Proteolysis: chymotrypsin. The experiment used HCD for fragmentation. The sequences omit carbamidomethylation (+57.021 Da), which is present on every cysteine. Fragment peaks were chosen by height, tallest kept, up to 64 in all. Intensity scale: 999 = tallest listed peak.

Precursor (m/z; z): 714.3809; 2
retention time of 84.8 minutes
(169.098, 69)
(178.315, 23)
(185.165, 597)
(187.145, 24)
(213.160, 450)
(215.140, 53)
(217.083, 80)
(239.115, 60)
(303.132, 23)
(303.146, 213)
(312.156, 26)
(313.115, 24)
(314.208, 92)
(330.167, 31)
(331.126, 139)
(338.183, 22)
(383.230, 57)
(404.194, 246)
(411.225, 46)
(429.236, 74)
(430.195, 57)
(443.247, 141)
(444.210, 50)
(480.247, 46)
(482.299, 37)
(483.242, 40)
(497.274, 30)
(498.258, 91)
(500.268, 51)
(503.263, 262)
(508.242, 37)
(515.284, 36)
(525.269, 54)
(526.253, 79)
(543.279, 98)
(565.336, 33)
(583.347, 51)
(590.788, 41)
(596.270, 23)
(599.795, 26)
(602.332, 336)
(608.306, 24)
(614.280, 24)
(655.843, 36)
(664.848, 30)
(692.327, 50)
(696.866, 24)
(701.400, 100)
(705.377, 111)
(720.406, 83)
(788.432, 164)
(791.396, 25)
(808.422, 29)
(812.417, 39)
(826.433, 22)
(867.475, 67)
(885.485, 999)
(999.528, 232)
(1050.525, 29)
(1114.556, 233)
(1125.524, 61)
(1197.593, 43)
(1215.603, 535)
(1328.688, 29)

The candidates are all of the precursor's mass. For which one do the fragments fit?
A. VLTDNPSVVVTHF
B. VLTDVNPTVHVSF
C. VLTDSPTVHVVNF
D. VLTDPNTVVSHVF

Candidate A: VLTDNPSVVVTHF. Matched b and y fragment ions: 20 for A, 10 for B, 10 for C and 11 for D.

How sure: 99%
What each peak is: a2 (185.165) | internal LT-CO (187.145) | b2 (213.160) | internal LT (215.140) | internal TD (217.083) | internal TH (239.115) | y2 (303.146) | internal LTD-H2O (312.156) | internal TDN-H2O (313.115) | b3 (314.208) | internal LTD (330.167) | internal TDN (331.126) | internal VTH (338.183) | internal PSVV (383.230) | y3 (404.194) | b4-H2O (411.225) | b4 (429.236) | y8 2+ (443.247) | internal LTDN (444.210) | internal PSVVV (482.299) | y9 2+ (500.268) | y4 (503.263) | a5 (515.284) | b5-H2O (525.269) | b5-NH3 (526.253) | b5 (543.279) | internal PSVVVT (583.347) | y11-NH3 2+ (599.795) | y5 (602.332) | y11 2+ (608.306) | y12-H2O 2+ (655.843) | y12 2+ (664.848) | y6 (701.400) | precursor-H2O 2+ (705.377) | y7 (788.432) | b8-H2O (808.422) | b8 (826.433) | y8-H2O (867.475) | y8 (885.485) | y9 (999.528) | y10 (1114.556) | y11-H2O (1197.593) | y11 (1215.603) | y12 (1328.688)